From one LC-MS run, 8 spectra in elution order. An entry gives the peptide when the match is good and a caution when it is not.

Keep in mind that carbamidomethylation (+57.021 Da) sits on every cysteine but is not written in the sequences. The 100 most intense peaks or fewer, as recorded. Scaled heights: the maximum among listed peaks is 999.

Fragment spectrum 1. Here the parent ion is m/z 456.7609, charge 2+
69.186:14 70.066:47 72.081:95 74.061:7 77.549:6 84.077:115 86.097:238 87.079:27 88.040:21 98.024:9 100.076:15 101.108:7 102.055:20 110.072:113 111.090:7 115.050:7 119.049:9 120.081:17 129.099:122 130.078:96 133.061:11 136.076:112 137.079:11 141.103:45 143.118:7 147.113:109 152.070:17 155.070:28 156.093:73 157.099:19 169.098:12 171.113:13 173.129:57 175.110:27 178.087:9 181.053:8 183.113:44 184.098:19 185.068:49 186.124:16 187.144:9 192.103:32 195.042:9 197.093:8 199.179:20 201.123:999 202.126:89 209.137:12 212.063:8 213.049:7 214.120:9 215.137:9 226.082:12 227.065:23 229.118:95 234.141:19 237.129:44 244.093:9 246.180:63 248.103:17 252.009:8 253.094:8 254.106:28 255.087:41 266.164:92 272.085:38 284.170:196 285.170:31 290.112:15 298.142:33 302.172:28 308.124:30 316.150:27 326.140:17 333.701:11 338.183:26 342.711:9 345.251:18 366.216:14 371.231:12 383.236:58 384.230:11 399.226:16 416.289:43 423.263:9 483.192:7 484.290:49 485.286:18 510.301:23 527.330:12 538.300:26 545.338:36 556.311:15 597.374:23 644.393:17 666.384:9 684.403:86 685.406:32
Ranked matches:
- DISLTVHK	0.99
Theoretical neutral mass: 911.5076 Da; Precursor error: -0.4 ppm; Species: Streptococcus pneumoniae; Neutral mass: 911.507 Da; Residues the ladder does not order: D1-I2
Labelled peaks: 72.081 (immonium V), 74.061 (immonium T), 86.097 (immonium L/I), 88.040 (a1), 101.108 (immonium K), 110.072 (immonium H), 147.113 (y1), 201.123 (a2), 202.126 (a2+i), 229.118 (b2), 284.170 (y2), 298.142 (b3-H2O), 302.172 (internal-SLT), 316.150 (b3), 333.701 (y6-H2O(2+)), 338.183 (internal-TVH), 342.711 (y6(2+)), 366.216 (y3-NH3), 383.236 (y3), 484.290 (y4), 597.374 (y5), 666.384 (y6-H2O), 684.403 (y6), 685.406 (y6+i)

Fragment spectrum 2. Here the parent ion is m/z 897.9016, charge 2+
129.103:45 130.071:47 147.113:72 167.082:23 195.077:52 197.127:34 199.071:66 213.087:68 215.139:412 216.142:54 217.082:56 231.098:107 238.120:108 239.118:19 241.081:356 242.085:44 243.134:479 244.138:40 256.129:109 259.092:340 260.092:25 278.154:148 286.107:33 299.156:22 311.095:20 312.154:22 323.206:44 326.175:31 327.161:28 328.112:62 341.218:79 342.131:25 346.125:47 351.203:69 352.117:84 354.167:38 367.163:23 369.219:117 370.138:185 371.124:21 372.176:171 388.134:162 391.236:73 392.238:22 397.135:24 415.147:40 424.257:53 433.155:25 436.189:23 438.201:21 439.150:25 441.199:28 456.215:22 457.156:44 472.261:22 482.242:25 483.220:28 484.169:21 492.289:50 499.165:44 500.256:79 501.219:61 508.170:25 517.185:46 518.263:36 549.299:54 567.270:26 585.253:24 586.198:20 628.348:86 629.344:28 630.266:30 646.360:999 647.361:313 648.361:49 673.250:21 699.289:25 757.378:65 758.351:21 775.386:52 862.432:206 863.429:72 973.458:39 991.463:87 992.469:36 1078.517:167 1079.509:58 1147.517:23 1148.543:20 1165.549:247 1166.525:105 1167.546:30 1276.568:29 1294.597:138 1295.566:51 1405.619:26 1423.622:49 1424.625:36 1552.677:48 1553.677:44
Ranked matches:
- IEEEESSESEPGTIMK	0.99
Theoretical neutral mass: 1793.7877 Da; Precursor error: +0.5 ppm; Species: Streptococcus pneumoniae; Neutral mass: 1793.789 Da; Residues the ladder does not order: I1-E2, S9-E10
Labelled peaks: 129.103 (y1-H2O), 147.113 (y1), 199.071 (internal-ES-H2O), 215.139 (a2), 216.142 (a2+i), 217.082 (internal-ES), 231.098 (internal-EE-CO), 238.120 (internal-PGT-H2O), 241.081 (internal-EE-H2O), 242.085 (internal-EE-H2O+i), 243.134 (b2), 244.138 (b2+i), 256.129 (internal-PGT), 259.092 (internal-EE), 278.154 (y2), 328.112 (internal-EES-H2O), 346.125 (internal-EES), 354.167 (b3-H2O), 372.176 (b3), 388.134 (internal-EEE), 391.236 (y3), 392.238 (y3+i), 433.155 (internal-EESS), 492.289 (y4), 500.256 (internal-PGTIM), 501.219 (b4), 549.299 (y5), 628.348 (y6-H2O), 630.266 (b5), 646.360 (y6), 647.361 (y6+i), 648.361 (y6+2i), 699.289 (b6-H2O), 757.378 (y7-H2O), 862.432 (y8), 863.429 (y8+i), 973.458 (y9-H2O), 991.463 (y9), 992.469 (y9+i), 1078.517 (y10), 1147.517 (y11-H2O), 1165.549 (y11), 1276.568 (y12-H2O), 1294.597 (y12), 1405.619 (y13-H2O), 1423.622 (y13), 1424.625 (y13+i), 1552.677 (y14), 1553.677 (y14+i)

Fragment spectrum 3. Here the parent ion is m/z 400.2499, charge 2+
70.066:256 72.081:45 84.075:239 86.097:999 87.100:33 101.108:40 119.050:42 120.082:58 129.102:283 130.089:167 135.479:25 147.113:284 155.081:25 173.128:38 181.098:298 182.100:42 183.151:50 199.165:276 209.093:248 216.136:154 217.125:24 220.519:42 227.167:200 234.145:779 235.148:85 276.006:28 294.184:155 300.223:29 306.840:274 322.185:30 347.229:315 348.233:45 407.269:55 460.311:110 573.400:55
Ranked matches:
- EPLLISK	0.60
- EPLLLSK	0.25
- EPLIISK	0.10
Leucine and isoleucine cannot be told apart here.
Neutral mass: 798.485 Da
Labelled peaks for the first candidate: 70.066 (immonium P), 86.097 (immonium L/I), 87.100 (immonium L/I+i), 101.108 (immonium K), 129.102 (y1-H2O), 130.089 (y1-NH3), 147.113 (y1), 209.093 (b2-H2O), 216.136 (y2-H2O), 234.145 (y2), 235.148 (y2+i), 347.229 (y3), 348.233 (y3+i), 460.311 (y4), 573.400 (y5)

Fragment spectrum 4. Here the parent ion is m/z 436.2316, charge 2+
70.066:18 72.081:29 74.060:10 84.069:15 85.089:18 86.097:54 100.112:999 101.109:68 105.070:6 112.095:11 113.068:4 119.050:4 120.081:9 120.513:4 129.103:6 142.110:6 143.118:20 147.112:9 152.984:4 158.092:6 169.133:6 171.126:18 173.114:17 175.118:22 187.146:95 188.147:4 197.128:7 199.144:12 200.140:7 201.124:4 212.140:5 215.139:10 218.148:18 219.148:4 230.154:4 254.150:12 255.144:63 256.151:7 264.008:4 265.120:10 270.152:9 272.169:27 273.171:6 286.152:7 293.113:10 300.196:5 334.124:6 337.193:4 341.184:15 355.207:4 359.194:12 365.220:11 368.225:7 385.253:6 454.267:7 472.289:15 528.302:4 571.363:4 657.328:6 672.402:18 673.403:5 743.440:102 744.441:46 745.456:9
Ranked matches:
- TLEYFAK	0.90
Theoretical neutral mass: 870.4487 Da; Precursor error: -0.1 ppm; Species: Streptococcus pneumoniae; Neutral mass: 870.449 Da; Residues the ladder does not order: T1-L2, E3-Y4
Labelled peaks: 74.060 (a1), 86.097 (immonium L/I), 120.081 (immonium F), 129.103 (y1-H2O), 147.112 (y1), 187.146 (a2), 188.147 (a2+i), 197.128 (b2-H2O), 200.140 (y2-H2O), 201.124 (y2-NH3), 215.139 (b2), 218.148 (y2), 365.220 (y3), 657.328 (y5)

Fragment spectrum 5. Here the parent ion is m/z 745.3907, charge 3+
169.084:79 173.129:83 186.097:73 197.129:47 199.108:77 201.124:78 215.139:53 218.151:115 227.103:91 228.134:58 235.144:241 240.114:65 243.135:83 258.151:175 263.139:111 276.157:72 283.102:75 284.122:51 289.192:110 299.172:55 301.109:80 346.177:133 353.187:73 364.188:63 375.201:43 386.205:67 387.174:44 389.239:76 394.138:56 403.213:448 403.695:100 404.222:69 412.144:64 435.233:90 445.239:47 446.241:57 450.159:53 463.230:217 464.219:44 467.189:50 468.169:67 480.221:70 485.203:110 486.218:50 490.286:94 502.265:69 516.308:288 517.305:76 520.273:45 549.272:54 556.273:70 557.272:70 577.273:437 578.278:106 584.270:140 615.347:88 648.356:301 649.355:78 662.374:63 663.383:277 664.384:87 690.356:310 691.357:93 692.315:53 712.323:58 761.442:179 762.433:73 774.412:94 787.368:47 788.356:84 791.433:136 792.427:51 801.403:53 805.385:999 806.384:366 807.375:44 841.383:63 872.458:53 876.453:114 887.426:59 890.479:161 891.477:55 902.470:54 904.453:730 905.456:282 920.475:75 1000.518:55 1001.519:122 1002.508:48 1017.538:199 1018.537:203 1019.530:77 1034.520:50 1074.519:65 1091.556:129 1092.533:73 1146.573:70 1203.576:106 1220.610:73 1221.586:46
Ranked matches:
- YVTVGIPEGSNVQEIGTTLEK	0.99
Theoretical neutral mass: 2233.1478 Da; Precursor error: +1.1 ppm; Species: Streptococcus pneumoniae; Neutral mass: 2233.150 Da; Residues the ladder does not order: Y1-V2, V4-G5, P7-V12, G16-T17, E20-K21
Labelled peaks: 235.144 (a2), 263.139 (b2), 276.157 (y2), 346.177 (b3-H2O), 364.188 (b3), 389.239 (y3), 445.239 (b4-H2O), 490.286 (y4), 502.265 (b5-H2O), 520.273 (b5), 615.347 (b6-H2O), 648.356 (y6), 649.355 (y6+i), 761.442 (y7), 801.403 (y15(2+)), 872.458 (y8-H2O), 890.479 (y8), 891.477 (y8+i), 1000.518 (y9-H2O), 1001.519 (y9-NH3), 1018.537 (y9)

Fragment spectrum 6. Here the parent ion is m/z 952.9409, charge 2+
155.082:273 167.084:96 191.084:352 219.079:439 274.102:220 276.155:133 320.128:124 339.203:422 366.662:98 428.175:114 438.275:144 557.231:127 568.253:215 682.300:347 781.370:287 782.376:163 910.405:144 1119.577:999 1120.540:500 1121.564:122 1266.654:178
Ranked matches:
- M(ox)ATGDFFPLQVNYEEK	0.99
Theoretical neutral mass: 1903.8662 Da; Precursor error: +0.5 ppm; Species: Streptococcus pneumoniae; Neutral mass: 1903.867 Da; Residues the ladder does not order: M1-A2, G4-F6, P8-Q10, Y13-E14, E15-K16
Labelled peaks: 155.082 (b2-CH4SO), 191.084 (a2), 219.079 (b2), 274.102 (internal-TGD), 276.155 (y2), 320.128 (b3), 339.203 (internal-PLQ), 428.175 (b5-CH4SO), 568.253 (y4), 682.300 (y5), 781.370 (y6), 782.376 (y6+i), 1119.577 (y9), 1266.654 (y10)

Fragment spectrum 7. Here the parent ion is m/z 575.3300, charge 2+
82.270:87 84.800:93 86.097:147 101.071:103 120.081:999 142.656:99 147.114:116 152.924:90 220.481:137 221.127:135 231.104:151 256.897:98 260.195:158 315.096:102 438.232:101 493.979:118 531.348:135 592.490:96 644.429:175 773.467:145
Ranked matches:
- GAFTEITGILK	0.99
Theoretical neutral mass: 1148.6441 Da; Precursor error: +1.1 ppm; Species: Streptococcus pneumoniae; Neutral mass: 1148.645 Da; Residues the ladder does not order: G1-T4, T7-I9
Labelled peaks: 86.097 (immonium L/I), 101.071 (a2), 120.081 (immonium F), 147.114 (y1), 260.195 (y2), 531.348 (y5), 644.429 (y6), 773.467 (y7)

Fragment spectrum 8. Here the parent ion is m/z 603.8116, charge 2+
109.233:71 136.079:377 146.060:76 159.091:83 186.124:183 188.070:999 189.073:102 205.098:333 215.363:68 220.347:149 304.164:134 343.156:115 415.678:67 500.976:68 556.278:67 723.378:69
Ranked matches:
- NVGGEVIAYVW	0.90
Theoretical neutral mass: 1205.6081 Da; Precursor error: +0.5 ppm; Species: Streptococcus pneumoniae; Neutral mass: 1205.609 Da; Residues the ladder does not order: N1-V6, I7-Y9
Labelled peaks: 159.091 (immonium W), 186.124 (a2), 205.098 (y1), 304.164 (y2), 556.278 (b6), 723.378 (b8-NH3)

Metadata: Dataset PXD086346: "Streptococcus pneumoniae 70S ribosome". The analysed material came from Streptococcus pneumoniae TIGR4. Purified 70S ribosomes were lysed in LDS buffer with nuclease. 20 µg of protein was run partway into a 10% Bis-Tris gel and Coomassie stained. Each lane was cut into three slices and digested with trypsin. LC-MS/MS on a Q Exactive HF. Sample conditions: strain: TIGR4; material: purified 70S ribosome; genotype: wild type; extract: in-gel trypsin digest, three gel slices. The protease used was trypsin. Data were collected on Q Exactive HF.